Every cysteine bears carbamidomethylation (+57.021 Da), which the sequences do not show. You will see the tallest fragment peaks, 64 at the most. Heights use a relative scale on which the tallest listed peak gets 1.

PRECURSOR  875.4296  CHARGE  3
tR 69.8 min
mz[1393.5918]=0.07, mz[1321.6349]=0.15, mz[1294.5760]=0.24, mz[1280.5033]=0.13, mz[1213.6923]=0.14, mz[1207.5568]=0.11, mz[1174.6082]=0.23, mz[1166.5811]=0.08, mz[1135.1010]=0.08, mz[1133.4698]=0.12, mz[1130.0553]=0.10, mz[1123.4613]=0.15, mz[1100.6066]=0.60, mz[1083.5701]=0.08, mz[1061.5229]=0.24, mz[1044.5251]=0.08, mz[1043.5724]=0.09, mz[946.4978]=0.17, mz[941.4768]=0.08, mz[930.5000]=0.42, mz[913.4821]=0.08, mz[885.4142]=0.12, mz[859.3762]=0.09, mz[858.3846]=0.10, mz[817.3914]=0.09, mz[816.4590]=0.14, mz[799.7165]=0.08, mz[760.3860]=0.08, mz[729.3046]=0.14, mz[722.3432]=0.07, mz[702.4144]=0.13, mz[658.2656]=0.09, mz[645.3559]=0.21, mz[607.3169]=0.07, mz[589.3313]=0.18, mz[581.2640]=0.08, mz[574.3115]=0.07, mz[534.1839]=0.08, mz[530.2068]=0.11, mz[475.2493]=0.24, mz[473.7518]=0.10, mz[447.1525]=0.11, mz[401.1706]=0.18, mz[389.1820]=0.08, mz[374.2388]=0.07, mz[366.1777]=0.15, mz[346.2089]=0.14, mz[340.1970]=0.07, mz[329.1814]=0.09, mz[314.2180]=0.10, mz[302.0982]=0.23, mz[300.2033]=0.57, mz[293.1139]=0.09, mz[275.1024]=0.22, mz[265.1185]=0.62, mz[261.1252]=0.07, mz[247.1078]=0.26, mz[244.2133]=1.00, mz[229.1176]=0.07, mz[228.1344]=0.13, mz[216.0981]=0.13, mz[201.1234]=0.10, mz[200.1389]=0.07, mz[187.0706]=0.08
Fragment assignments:
y3 +NIK: 374.2388
y5 +NT: 589.3313
y6 +L: 702.4144
y7 +N: 816.4590
y8 +N: 930.5000
y10 +GI: 1100.6066
y11 +L: 1213.6923
b2 +EY: 293.1139
y8-NH3: 913.4821
y10-NH3: 1083.5701
b2-H2O: 275.1024
b4-H2O: 447.1525
b5-H2O: 534.1839
b10-H2O: 1133.4698
b11-H2O: 1280.5033
b12-H2O: 1393.5918
a2: 265.1185
int(LNT): 329.1814
Peptide call: EYGDSENDKLM[Oxidation]LLGINNLNTNIK 0.90
Chemical formula: C111H182N30O41S; Error: -4.9 ppm; Matched intensity: 33%; Backbone bonds with an ion: 8 of 22; From protein: Chorein, putative (EHI_067970, C4LTZ3); Protein positions: 1357-1379; Taxon: Entamoeba histolytica

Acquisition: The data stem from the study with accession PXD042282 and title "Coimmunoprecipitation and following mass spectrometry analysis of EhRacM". The sample originates from Entamoeba histolytica HM-1:IMSS. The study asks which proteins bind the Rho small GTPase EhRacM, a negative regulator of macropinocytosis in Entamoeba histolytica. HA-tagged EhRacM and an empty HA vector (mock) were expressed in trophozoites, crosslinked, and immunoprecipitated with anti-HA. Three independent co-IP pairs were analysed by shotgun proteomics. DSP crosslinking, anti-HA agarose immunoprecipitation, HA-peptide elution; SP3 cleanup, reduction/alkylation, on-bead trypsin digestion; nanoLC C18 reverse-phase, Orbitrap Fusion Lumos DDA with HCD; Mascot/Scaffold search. Sample conditions: strain: HM-1:IMSS; material: trophozoites; genotype: empty vector (pEhEx-HA mock); treatment: DSP crosslinking; medium: BIS medium; extract: anti-HA co-immunoprecipitation eluate. enzyme=trypsin. Instrument = Orbitrap Fusion Lumos.